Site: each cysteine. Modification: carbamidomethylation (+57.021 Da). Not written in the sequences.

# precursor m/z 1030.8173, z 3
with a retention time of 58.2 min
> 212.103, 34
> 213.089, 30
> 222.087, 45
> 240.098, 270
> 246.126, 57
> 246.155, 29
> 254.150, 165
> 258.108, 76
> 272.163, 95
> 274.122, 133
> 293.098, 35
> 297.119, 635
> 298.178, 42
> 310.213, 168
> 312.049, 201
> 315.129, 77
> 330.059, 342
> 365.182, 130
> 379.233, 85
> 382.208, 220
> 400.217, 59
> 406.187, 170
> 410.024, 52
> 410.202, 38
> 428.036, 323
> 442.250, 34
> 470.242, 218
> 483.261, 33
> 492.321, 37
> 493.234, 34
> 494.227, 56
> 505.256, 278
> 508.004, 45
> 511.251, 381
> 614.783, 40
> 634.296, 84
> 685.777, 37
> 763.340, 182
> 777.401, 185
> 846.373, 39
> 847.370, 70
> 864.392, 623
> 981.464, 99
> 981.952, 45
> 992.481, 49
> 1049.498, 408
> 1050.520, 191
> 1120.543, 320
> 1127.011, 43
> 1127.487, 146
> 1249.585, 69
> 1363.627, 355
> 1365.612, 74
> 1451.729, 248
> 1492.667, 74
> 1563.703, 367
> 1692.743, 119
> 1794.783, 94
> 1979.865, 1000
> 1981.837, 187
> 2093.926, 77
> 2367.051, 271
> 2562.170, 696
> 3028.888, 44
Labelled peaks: 246.16 y2 | 406.19 y3 | 505.26 y4 | 634.30 y5 | 763.34 y6 | 864.39 y7 | 992.48 y8 | 1049.50 y9 | 1120.54 y10 | 1249.59 y11 | 1363.63 y12 | 1492.67 y13 | 1563.70 y14 | 1692.74 y15 | 1979.87 y18 | 2562.17 y23 | 258.11 b2 | 315.13 b3 | 846.37 y7-18 | 847.37 y7-17 | 240.10 b2-18 | 297.12 b3-18 | 410.20 b4-18 | 511.25 b5-18 | 981.46 b9-17 | 246.13 internal-LC-28 | 254.15 internal-GLT-18 | 272.16 internal-GLT | 274.12 internal-LC | 298.18 internal-TPV | 310.21 internal-PVL | 400.22 internal-QGLT | 470.24 internal-PVLC
Peptide: EQGLTPVLCIGETEAENEAGKTEEVCAR
Assignment confidence: 99%
PTMs: only the fixed ones
Theoretical neutral mass: 3089.4281 Da
Share of listed intensity explained: 69%
Bond coverage: 18 of 27
Precursor neutral mass: 3089.430 Da
Order not shown by the fragments: E1-Q2, L4-T5, P6-I10, G11-T13, A27-R28

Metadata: Digestion enzyme: trypsin.